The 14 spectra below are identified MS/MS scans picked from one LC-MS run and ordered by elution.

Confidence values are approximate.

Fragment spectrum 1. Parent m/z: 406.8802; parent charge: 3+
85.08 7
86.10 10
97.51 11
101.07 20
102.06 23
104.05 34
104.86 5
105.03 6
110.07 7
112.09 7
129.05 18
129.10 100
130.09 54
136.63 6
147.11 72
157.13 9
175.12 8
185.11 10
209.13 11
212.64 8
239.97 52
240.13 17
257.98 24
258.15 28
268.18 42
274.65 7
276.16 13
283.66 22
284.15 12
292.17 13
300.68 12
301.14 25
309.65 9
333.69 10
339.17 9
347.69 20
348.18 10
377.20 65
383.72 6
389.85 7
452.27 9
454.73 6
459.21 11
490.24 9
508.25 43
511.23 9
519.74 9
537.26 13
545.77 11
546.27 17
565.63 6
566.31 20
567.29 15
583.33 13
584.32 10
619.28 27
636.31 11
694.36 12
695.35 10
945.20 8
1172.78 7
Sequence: KRPSNQMTEK (confidence 99%)
Molecular formula: C49H87N17O17S
Marked peaks: y1-18 129.10 | y1 147.11 | y3 377.20 | y1-17 130.09 | y4 508.25 | b2-17 268.18 | immonium M 104.05 | y2-18 258.15 | y5-17 619.28 | immonium E 102.06 | b5-17(2+) 283.66 | immonium Q 101.07 | b6-17(2+) 347.69 | b5-17 566.31 | y2 276.16 | b5(2+) 292.17 | b5 583.33 | y9-17(2+) 537.26 | b6-17 694.36 | y5 636.31 | y9(2+) 545.77 | b4-17 452.27 | y4-18 490.24 | y5-18(2+) 309.65 | immonium R-17 112.09

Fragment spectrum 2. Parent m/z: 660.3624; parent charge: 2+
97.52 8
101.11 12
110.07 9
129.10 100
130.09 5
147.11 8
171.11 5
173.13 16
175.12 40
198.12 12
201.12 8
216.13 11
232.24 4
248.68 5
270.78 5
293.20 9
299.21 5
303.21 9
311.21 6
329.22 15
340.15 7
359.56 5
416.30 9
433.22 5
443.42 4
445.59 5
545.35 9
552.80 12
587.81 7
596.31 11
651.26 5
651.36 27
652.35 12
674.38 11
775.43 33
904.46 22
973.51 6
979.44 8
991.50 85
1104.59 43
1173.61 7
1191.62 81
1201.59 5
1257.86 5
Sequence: KSISETEELKR (confidence 99%)
Molecular formula: C55H98N16O21
Marked peaks: y8 991.50 | y10 1191.62 | y9 1104.59 | y1 175.12 | y6 775.43 | parent-18(2+) 651.36 | y7 904.46 | int SI-28 173.13 | b3 329.22 | a1 101.11 | y9(2+) 552.80 | b2-18 198.12 | b2 216.13 | y5 674.38 | y10(2+) 596.31 | y4 545.35 | y3 416.30 | y2 303.21 | int SI 201.12 | y10-18 1173.61 | y10-17(2+) 587.81 | b3-18 311.21 | y8-18 973.51

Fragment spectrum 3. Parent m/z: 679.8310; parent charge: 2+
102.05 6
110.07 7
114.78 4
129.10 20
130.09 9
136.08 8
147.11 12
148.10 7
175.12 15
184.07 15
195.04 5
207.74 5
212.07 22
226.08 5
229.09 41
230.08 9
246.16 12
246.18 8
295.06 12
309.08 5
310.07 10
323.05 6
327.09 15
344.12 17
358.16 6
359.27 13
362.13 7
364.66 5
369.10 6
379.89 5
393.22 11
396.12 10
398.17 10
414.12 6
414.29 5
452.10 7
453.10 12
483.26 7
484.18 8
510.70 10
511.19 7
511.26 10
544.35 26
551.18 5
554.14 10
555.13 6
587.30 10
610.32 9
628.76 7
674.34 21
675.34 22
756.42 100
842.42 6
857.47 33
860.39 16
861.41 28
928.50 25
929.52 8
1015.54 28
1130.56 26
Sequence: NNDSATPDGQIVK (confidence 99%)
Molecular formula: C55H91N17O23
Marked peaks: y7 756.42 | b2 229.09 | y8 857.47 | y10 1015.54 | y11 1130.56 | y5 544.35 | y9 928.50 | b2-17 212.07 | y1-18 129.10 | b3 344.12 | b3-17 327.09 | y3 359.27 | y1 147.11 | int PDGQ 398.17 | int ND 230.08 | int PDGQIV 610.32 | y1-17 130.09 | y2 246.18 | b5-18 484.18 | b4-17 414.12

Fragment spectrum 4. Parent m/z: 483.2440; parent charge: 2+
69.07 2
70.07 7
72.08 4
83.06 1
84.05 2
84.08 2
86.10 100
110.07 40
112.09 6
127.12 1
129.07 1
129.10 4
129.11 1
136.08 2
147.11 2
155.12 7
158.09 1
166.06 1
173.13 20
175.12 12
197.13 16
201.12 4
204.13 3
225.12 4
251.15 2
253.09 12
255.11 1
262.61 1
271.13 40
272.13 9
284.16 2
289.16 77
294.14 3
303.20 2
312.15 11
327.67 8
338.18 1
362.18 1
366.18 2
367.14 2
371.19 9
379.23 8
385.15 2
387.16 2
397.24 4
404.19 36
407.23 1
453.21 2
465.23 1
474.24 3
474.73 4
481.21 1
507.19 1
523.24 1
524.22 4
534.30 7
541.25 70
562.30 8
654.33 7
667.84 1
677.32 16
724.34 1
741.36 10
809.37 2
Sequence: (pyro)-QLSIHDNR (confidence 99%)
Molecular formula: C40H64N14O14
Marked peaks: immonium L/I 86.10 | y2 289.16 | y4 541.25 | immonium H 110.07 | y4(2+) 271.13 | y3 404.19 | int LS-28 173.13 | b6 677.32 | a2 197.13 | int HD 253.09 | y1 175.12 | b3 312.15 | y6 741.36 | y2-17 272.13 | y6(2+) 371.19 | y5(2+) 327.67 | b5 562.30 | a5 534.30 | y5 654.33 | immonium R-17 112.09 | parent-17(2+) 474.73 | y4-17 524.22 | b2 225.12 | int LS 201.12 | b3-18 294.14 | parent-18(2+) 474.24 | int IH 251.15 | a3 284.16 | a1 84.05 | y3-17 387.16 | int IHD 366.18 | int HDN 367.14 | y4-17(2+) 262.61 | b4-18 407.23 | y1-17 158.09 | y4-18 523.24 | immonium R 129.11 | y6-18(2+) 362.18 | y6-17 724.34 | int SIH 338.18

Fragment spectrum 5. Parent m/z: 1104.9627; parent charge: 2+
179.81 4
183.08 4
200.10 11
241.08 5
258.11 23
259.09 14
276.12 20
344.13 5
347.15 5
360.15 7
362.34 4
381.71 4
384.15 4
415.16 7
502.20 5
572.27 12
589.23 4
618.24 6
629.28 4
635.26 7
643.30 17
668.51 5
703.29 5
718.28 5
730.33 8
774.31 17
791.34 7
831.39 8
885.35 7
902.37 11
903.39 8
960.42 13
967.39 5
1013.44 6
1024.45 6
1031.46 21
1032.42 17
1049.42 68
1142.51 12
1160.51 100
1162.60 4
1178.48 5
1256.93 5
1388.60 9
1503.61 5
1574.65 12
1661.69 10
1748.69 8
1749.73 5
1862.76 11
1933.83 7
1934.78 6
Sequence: AGEKGEASTEAEPMDASSNAQE (confidence 99%)
Molecular formula: C86H137N25O41S
Marked peaks: b12 1160.51 | y10 1049.42 | b3 258.11 | b11 1031.46 | y2 276.12 | y20-17(2+) 1032.42 | b7 643.30 | y2-17 259.09 | b10 960.42 | b12-18 1142.51 | b16 1574.65 | b6 572.27 | b19 1862.76 | int AQ 200.10 | b17 1661.69 | b14 1388.60 | b9 831.39 | b8 730.33 | y17-18 1748.69 | y6 635.26 | int ASSN 360.15 | int PMDA 415.16 | y19-17 1934.78 | y6-17 618.24 | int PMDAS 502.20 | y3 347.15 | b15 1503.61 | int PMD 344.13 | b13(2+) 629.28

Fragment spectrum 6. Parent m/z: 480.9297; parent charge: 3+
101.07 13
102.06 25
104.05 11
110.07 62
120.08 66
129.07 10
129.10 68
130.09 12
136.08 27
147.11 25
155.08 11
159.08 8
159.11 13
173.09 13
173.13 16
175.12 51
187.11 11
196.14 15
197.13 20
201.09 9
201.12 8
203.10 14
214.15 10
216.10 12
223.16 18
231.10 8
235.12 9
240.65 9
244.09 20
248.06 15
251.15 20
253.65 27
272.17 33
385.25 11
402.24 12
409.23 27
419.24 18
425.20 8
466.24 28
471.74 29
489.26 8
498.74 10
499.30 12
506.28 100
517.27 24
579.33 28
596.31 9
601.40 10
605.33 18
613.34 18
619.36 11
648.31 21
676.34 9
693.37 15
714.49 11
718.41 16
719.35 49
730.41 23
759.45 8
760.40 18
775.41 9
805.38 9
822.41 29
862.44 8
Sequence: HITNINELPPHR (confidence 99%)
Molecular formula: C63H101N21O18
Marked peaks: y4 506.28 | immonium H 110.07 | y1 175.12 | b7 822.41 | b5 579.33 | b4 466.24 | y4(2+) 253.65 | y3 409.23 | immonium E 102.06 | y6-18 730.41 | b2 251.15 | a2 223.16 | b6 693.37 | y5 619.36 | b7-17 805.38 | b6-17 676.34 | y4-17 489.26

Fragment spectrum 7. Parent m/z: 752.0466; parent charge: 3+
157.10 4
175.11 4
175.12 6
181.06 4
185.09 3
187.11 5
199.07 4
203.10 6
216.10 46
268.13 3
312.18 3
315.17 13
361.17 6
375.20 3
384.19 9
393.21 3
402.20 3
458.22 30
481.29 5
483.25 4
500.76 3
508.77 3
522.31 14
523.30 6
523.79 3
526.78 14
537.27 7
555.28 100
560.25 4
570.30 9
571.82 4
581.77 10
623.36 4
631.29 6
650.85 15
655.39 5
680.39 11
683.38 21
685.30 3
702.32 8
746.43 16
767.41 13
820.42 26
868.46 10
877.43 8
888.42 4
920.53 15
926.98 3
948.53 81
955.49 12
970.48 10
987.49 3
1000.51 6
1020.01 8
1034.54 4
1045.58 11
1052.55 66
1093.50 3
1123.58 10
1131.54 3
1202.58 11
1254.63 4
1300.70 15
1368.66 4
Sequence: SQVSVAADKNMAPSTSGTPIHR (confidence 99%)
Molecular formula: C93H156N30O33S
Marked peaks: b6-17 555.28 | y10 1052.55 | b2 216.10 | y4 522.31 | y10(2+) 526.78 | y7 767.41 | b3 315.17 | y9 955.49 | b12 1202.58 | y6 680.39 | y19(2+) 970.48 | y8 868.46 | y11 1123.58 | b4-18 384.19 | y17(2+) 877.43 | y20(2+) 1020.01 | b10 1000.51 | y1 175.12 | int VS 187.11 | y13 1368.66 | y10-18 1034.54 | int PS-28 157.10 | y12 1254.63 | b5-18 483.25 | y5 623.36 | b2-17 199.07 | y18(2+) 926.98 | int PS 185.09 | b10(2+) 500.76 | b4 402.20 | b11 1131.54 | y2 312.18 | y7-18(2+) 375.20

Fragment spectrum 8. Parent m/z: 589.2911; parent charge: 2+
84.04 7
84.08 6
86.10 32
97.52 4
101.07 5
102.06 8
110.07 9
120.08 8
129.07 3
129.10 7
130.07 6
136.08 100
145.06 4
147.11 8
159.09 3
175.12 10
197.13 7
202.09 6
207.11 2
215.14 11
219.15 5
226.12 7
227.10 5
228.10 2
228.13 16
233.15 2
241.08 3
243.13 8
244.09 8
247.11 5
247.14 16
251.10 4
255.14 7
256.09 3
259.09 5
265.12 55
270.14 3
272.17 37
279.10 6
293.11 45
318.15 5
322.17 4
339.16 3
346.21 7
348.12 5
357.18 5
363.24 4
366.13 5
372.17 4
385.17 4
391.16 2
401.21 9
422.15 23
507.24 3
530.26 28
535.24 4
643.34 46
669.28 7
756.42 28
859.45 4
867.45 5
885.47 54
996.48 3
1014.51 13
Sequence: YEEIIEEPR (confidence 99%)
Molecular formula: C52H80N12O19
Marked peaks: immonium Y 136.08 | a2 265.12 | y7 885.47 | y5 643.34 | b2 293.11 | y2 272.17 | immonium L/I 86.10 | y6 756.42 | y4 530.26 | b3 422.15 | y8 1014.51 | int EI-28 215.14 | y1 175.12 | y3 401.21 | immonium E 102.06 | int EI 243.13 | y2-17 255.14 | immonium E-18 84.04 | int EE 259.09 | y7-18 867.45 | int EP 227.10 | int EEI 372.17 | y5(2+) 322.17 | b4 535.24 | int EE-18 241.08 | a4 507.24

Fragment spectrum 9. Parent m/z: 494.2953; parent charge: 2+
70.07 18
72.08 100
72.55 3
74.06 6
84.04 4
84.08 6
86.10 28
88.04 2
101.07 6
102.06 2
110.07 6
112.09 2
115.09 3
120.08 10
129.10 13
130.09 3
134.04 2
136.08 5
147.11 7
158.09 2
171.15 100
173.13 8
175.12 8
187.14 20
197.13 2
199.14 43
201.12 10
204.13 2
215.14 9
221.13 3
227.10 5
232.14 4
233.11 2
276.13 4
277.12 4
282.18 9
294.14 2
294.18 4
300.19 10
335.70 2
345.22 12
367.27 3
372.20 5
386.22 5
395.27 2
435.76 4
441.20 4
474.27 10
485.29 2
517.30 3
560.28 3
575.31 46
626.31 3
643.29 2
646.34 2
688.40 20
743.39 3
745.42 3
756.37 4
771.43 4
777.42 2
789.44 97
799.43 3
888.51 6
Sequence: VVTLTEIGR (confidence 99%)
Molecular formula: C43H78N12O14
Marked peaks: a2 171.15 | immonium V 72.08 | y7 789.44 | y5 575.31 | b2 199.14 | immonium L/I 86.10 | int TL-28 187.14 | y6 688.40 | y3 345.22 | y4 474.27 | int VT 201.12 | b3 300.19 | b3-18 282.18 | int TL 215.14 | int VT-28 173.13 | y1 175.12 | y8 888.51 | immonium T 74.06 | y7-18(2+) 386.22 | y8-18(2+) 435.76 | y2 232.14 | y7-18 771.43 | immonium E-18 84.04 | parent-18(2+) 485.29 | immonium R-17 112.09 | b4-18 395.27 | immonium E 102.06 | int TL-18 197.13 | y6-18(2+) 335.70 | y1-17 158.09
Further peaks fit a co-eluting peptide: GKPEVDLPEAEIGK, 3+, precursor 494.60. Ions: y1 147.11 | y2 204.13 | y5 517.30 | b6 626.31 | y6 646.34 | y7 743.39

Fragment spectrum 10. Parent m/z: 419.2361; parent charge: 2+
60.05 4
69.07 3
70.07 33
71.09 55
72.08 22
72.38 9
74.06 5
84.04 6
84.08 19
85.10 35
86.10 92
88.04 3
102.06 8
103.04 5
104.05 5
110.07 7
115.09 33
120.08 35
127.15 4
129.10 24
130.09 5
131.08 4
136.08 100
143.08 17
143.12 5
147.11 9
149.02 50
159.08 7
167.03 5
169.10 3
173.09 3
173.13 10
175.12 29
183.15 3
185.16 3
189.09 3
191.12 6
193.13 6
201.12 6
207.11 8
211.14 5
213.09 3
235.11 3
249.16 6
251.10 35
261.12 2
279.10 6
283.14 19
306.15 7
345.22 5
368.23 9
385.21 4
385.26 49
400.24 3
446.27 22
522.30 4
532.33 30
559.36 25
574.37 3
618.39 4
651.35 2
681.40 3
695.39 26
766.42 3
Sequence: AAYFPIR (confidence 99%)
Molecular formula: C41H60N10O9
Marked peaks: immonium Y 136.08 | immonium L/I 86.10 | y3 385.26 | immonium F 120.08 | a2 115.09 | immonium P 70.07 | y4 532.33 | y1 175.12 | y5 695.39 | b2 143.08 | y3-17 368.23 | int AY-28 207.11 | b3 306.15 | int PI 211.14 | int PI-28 183.15 | int AY 235.11

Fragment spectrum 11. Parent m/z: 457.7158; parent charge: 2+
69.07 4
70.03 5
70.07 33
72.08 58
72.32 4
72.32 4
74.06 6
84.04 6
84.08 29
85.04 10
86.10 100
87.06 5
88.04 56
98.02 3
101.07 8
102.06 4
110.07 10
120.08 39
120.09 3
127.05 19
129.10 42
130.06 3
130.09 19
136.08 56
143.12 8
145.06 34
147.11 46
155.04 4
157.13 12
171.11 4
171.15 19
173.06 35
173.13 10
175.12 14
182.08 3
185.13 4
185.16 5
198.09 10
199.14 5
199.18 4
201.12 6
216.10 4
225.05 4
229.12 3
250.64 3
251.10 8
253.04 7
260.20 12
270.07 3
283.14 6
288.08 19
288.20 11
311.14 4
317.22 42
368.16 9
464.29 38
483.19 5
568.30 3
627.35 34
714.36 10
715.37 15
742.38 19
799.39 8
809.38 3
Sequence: DGDYFGLK (confidence 99%)
Molecular formula: C42H59N9O14
Marked peaks: immonium L/I 86.10 | a1 88.04 | immonium Y 136.08 | y1 147.11 | y3 317.22 | y1-18 129.10 | immonium F 120.08 | y4 464.29 | b2 173.06 | a2 145.06 | y5 627.35 | immonium K-17 84.08 | y6 742.38 | b3 288.08 | y1-17 130.09 | y2 260.20 | int YFG 368.16 | int GL-28 143.12 | y7 799.39 | int YF-28 283.14 | int GDYF 483.19 | int YF 311.14 | b2-18 155.04 | int GL 171.11 | b3-18 270.07

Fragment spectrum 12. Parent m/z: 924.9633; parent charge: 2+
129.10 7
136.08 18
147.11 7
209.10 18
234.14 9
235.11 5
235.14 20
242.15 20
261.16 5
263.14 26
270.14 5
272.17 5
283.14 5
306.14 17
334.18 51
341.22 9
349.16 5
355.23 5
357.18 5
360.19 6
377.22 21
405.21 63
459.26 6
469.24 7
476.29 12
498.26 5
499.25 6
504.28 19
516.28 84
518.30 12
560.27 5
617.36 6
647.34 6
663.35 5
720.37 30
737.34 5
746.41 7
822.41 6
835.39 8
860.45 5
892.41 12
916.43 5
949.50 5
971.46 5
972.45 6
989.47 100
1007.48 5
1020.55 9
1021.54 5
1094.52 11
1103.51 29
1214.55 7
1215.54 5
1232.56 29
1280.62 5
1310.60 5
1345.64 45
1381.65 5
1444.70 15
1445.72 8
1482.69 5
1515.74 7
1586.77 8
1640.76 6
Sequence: VYAAVLENPGDGFPNASK (confidence 99%)
Molecular formula: C83H125N21O27
Marked peaks: y10 989.47 | y5 516.28 | b4 405.21 | b3 334.18 | y13 1345.64 | y7 720.37 | y11 1103.51 | y12 1232.56 | b2 263.14 | a4 377.22 | int AAV 242.15 | a2 235.14 | b5 504.28 | immonium Y 136.08 | int YAA 306.14 | y14 1444.70 | a5 476.29 | y9 892.41 | y2 234.14 | y16 1586.77 | y8 835.39 | y1-18 129.10 | y15 1515.74 | b7 746.41 | y1 147.11 | y12-18 1214.55 | y10-17 972.45 | b6 617.36 | y5-17 499.25 | y12-17 1215.54 | b8 860.45 | int YA 235.11 | int PNA 283.14 | y10-18 971.46 | int AAVL 355.23 | int LEN 357.18 | y5-18 498.26 | y6 663.35

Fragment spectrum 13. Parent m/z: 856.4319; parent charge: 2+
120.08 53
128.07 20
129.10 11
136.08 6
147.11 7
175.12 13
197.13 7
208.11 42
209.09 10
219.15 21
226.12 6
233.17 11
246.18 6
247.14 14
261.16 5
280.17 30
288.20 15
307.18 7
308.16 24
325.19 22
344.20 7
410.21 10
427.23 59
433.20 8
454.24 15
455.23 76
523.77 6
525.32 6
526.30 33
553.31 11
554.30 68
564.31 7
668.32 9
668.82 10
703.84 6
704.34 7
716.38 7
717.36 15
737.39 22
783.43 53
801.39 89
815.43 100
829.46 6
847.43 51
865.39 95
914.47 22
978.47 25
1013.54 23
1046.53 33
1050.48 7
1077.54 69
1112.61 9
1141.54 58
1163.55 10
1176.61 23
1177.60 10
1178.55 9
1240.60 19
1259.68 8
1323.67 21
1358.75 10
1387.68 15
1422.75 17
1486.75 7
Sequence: QPVFVYIPM(ox)M(ox)GELR (confidence 99%)
Molecular formula: C78H122N18O21S2
Marked peaks: y7 865.39 | y7-64 801.39 | b4-17 455.23 | y9-64 1077.54 | b5-17 554.30 | y9 1141.54 | immonium F 120.08 | parent-18(2+) 847.43 | b2-18 208.11 | y8 978.47 | b3-17 308.16 | y10-64 1176.61 | b3 325.19 | y8-64 914.47 | y11-64 1323.67 | int VF-28 219.15 | y10 1240.60 | y12-64 1422.75 | y11 1387.68 | b6-17 717.36 | b4-18 454.24 | y2 288.20 | int VF 247.14 | y1 175.12 | b5-18 553.31 | b2-17 209.09 | int FVY 410.21 | y7(2+) 433.20 | b6-18 716.38 | y12 1486.75 | b3-18 307.18 | int PVF 344.20 | int PV 197.13 | y6-64 704.34 | b7-18 829.46 | immonium Y 136.08 | b2 226.12

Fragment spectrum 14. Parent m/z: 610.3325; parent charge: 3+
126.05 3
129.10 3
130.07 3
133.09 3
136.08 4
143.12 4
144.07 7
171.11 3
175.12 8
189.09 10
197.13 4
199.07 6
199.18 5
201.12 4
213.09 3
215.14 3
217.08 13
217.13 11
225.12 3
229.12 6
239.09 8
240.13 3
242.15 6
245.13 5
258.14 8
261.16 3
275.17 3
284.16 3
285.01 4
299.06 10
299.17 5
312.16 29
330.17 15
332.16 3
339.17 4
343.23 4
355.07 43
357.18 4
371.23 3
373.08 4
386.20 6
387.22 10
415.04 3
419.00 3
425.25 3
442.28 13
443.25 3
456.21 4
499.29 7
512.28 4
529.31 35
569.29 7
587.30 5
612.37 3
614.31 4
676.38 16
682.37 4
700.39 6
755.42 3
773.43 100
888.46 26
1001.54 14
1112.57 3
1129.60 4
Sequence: DTILSGLQIDPFSGPLR (confidence 99%)
Molecular formula: C82H133N21O26
Marked peaks: y7 773.43 | y5 529.31 | b3-18 312.16 | y8 888.46 | y6 676.38 | b3 330.17 | y9 1001.54 | b2 217.08 | y4 442.28 | int PF-28 217.13 | a2 189.09 | y7(2+) 387.22 | y1 175.12 | int LSG 258.14 | b6-18 569.29 | int SGLQ 386.20 | b2-18 199.07 | int LQ 242.15 | b7 700.39 | int ID 229.12 | int GLQ 299.17 | int PF 245.13 | b6 587.30 | int QID 357.18 | y10 1129.60 | int TI-18 197.13 | b7-18 682.37 | b5-18 512.28 | int LS 201.12 | int GL-28 143.12 | int LSG-18 240.13 | b4 443.25 | int GL 171.11 | y7-18 755.42 | int ILSG 371.23 | int PFS 332.16 | y10-17 1112.57 | int DP 213.09 | int TI 215.14

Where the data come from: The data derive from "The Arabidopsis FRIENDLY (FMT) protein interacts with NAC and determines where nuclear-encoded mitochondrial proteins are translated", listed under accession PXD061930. The sample was sourced from Arabidopsis thaliana. Experimental condition: material: seedlings; time: 8 days growth, 6 h biotin labelling; medium: liquid medium; extract: streptavidin-purified biotinylated proteins, on-bead trypsin digest. Protease used: trypsin. Instrument used: Q Exactive Plus.